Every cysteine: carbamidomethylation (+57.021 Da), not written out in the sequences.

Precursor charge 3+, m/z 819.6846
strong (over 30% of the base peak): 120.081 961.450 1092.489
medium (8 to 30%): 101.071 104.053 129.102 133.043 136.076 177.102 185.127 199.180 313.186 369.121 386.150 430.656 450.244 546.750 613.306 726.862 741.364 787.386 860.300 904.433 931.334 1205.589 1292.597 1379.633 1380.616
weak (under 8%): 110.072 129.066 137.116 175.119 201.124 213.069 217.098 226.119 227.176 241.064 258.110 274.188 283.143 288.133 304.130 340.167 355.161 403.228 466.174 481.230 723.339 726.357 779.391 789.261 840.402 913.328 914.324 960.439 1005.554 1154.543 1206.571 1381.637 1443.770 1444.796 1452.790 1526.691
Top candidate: CPQEGCGAAFSSLMGYQYHQR(+10)
P(correct): 99%
Not ruled out: n/a
Error: -0.6 ppm
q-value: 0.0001
Peaks accounted for: immonium Q = 101.07, immonium M = 104.05, immonium H = 110.07, immonium F = 120.08, GA internal = 129.07, a1 = 133.04, immonium Y = 136.08, y1 = 185.13, SL internal = 201.12, PQ internal = 226.12, QE internal = 258.11, y2 = 313.19, PQE internal = 355.16, b3-NH3 = 369.12, b3 = 386.15, y3 = 450.24, y7++ = 481.23, y8++ = 546.75, y4 = 613.31, y5 = 741.36, b7 = 789.26, b8 = 860.30, y6 = 904.43, b9-H2O = 913.33, b9-NH3 = 914.32, b9 = 931.33, y7 = 961.45, y8 = 1092.49, y9 = 1205.59, y10 = 1292.60, y11 = 1379.63, y12 = 1526.69

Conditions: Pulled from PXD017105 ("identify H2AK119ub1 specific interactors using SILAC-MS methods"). The sample material stems from Homo sapiens. Experimental condition: strain: HEK293T; material: nuclear extract pull-down; extract: mononucleosome pull-down, in-gel digest; bait: H2AK119ub1 mononucleosome and unmodified H2A mononucleosome mixed. The digest was prepared with trypsin. The instrument in this experiment was Q Exactive; ions were fragmented by HCD.